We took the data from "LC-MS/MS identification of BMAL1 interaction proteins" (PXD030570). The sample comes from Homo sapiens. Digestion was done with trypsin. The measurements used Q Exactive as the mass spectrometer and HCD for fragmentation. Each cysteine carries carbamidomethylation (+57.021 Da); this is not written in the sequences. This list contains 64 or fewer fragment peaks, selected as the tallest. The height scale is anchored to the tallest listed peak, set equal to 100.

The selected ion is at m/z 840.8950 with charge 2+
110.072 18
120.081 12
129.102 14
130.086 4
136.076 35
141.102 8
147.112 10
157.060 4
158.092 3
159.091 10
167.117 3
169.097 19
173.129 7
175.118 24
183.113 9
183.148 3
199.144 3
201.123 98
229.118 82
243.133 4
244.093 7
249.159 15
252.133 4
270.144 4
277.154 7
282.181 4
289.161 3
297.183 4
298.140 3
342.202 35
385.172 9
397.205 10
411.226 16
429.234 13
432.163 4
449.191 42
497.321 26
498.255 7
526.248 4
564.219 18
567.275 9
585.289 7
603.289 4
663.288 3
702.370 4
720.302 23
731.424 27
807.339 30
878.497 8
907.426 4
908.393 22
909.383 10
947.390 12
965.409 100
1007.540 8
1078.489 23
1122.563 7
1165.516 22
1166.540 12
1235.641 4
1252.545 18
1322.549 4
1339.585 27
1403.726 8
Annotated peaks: y1 = 175.118, y2 = 289.161, y3 = 449.191, y4 = 564.219, y5 = 663.288, y6 = 720.302, y7 = 807.339, y8 = 908.393, y9 = 965.409, y10 = 1078.489, y11 = 1165.516, y12 = 1252.545, y13 = 1339.585, b2 = 229.118, b3 = 342.202, b4 = 429.234, b6 = 603.289, y1-NH3 = 158.092, y3-NH3 = 432.163, y9-H2O = 947.390, y13-NH3 = 1322.549, b4-H2O = 411.226, b5-H2O = 498.255, b6-H2O = 585.289, a2 = 201.123
ID: DLLSSSLGTSGVDCNR (almost certain)
Mods: only the fixed ones
Theoretical neutral mass: 1679.7785 Da
Source protein: Basic helix-loop-helix ARNT-like protein 1 (BMAL1, O00327)
Location: 22-37
Organism: Homo sapiens
Precursor neutral mass: 1679.775 Da
Peptide ends: one end was not made by the enzyme